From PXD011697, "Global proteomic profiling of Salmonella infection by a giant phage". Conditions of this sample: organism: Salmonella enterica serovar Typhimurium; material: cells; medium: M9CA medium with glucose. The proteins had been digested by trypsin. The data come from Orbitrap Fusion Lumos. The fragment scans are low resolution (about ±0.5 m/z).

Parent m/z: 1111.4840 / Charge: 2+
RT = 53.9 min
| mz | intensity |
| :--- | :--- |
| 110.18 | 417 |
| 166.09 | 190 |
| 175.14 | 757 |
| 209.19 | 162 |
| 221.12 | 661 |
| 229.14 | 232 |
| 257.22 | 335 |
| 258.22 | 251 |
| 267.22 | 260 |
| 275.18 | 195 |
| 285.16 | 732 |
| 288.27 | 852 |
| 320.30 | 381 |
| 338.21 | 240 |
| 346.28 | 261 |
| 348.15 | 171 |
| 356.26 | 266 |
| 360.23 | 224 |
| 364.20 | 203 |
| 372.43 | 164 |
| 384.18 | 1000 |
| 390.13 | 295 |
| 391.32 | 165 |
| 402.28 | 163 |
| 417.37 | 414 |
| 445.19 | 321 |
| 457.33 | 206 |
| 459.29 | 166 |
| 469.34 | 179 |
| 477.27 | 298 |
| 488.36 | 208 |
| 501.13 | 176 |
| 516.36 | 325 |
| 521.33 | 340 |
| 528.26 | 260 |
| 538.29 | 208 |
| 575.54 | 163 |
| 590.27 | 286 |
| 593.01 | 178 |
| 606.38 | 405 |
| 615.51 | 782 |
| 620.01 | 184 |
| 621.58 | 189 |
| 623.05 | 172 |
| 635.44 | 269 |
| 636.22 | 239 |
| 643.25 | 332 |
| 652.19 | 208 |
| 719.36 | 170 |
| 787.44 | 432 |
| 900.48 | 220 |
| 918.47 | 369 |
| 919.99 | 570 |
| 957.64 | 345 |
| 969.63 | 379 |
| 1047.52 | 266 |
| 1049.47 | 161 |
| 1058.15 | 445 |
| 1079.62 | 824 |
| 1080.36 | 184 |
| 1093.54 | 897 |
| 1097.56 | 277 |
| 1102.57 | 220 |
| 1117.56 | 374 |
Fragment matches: 175.14 [y1 +R], 288.27 [y2 +I], 417.37 [y3 +E], 516.36 [y4 +V], 615.51 [y5 +V], 787.44 [y7 +GD], 900.48 [y8 +I], 957.64 [y9 +G], 1117.56 [y10 +C(cam)], 919.99 [y16^2], 969.63 [y17^2 +V], 285.16 [b2 +M(ox)H], 384.18 [b3 +V], 521.33 [b4 +H], 267.22 [b2-H2O], 257.22 [a2], 356.26 [a3], 1102.57 [p-H2O^2], 110.18 [immonium H]
Possible peptides:
  M(ox)HVHDEN(-nh3)NEC(cam)GIGDVVEIR (prob. 0.35)
  M(ox)HVHDENN(-nh3)EC(cam)GIGDVVEIR (prob. 0.35)
  something unlisted (prob. 0.30)
The doubt is over which residue is modified.
Observed mass: 2220.953 Da